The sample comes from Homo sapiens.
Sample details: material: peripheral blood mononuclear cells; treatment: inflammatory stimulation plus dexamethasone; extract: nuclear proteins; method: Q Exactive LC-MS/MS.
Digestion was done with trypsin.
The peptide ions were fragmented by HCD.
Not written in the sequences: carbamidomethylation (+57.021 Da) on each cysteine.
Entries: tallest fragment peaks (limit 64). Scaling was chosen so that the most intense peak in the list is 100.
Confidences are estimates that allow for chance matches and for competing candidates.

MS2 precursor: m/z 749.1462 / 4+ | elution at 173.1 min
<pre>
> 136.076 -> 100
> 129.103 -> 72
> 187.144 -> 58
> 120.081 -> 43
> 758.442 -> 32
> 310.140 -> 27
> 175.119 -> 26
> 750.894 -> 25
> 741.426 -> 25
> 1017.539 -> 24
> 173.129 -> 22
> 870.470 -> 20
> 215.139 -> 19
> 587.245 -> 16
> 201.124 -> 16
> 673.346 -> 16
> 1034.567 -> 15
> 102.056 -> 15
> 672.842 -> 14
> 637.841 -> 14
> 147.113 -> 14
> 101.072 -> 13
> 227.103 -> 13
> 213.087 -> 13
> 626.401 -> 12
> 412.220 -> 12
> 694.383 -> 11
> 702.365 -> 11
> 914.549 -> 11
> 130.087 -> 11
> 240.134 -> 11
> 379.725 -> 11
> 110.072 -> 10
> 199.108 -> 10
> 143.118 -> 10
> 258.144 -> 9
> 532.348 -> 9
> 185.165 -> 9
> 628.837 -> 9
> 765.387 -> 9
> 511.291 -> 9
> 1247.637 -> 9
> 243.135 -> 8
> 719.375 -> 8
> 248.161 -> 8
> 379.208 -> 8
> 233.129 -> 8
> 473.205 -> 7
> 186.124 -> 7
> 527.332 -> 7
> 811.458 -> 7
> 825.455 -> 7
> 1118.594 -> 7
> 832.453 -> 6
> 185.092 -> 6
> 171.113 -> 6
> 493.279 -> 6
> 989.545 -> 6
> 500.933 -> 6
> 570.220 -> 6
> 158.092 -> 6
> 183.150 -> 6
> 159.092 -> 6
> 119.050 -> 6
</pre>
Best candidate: RLGSLVDEFKELVYPPDYNPEGKVTK
Probability: 99%
Mods: none
Formula: C137H213N33O42
Explained intensity: 59%
Bond coverage: 13 of 25
Protein: X-ray repair cross-complementing protein 6 (XRCC6, P12956)
Location: 517-542
Order not shown by the fragments: R1-L5, K10-E11, V13-Y14, P16-N19, P20-E21, G22-V24
Annotated peaks: y1 +K at 147.113; y2 +T at 248.161; y5 +GKV at 532.348; y7 +PE at 758.442; y7^2 at 379.725; y11 at 1247.637; y12^2 +P at 672.842; b5 at 527.332; b6 +V at 626.401; b7 +D at 741.426; b8 +E at 870.470; b9 +F at 1017.539; b11^2 +KE at 637.841; b12^2 +L at 694.383; b14^2 +VY at 825.455; y1-18 at 129.103; y1-17 at 130.087; b11-18^2 at 628.837; a9 at 989.545; LGS-18 internal at 240.134; LGS internal at 258.144; PPD internal at 310.140; PEGK internal at 412.220; YPPD internal at 473.205; PEGKV internal at 511.291; PPDYN internal at 587.245; immonium E at 102.056; immonium F at 120.081; immonium Y at 136.076; y12^2 M+1 at 673.346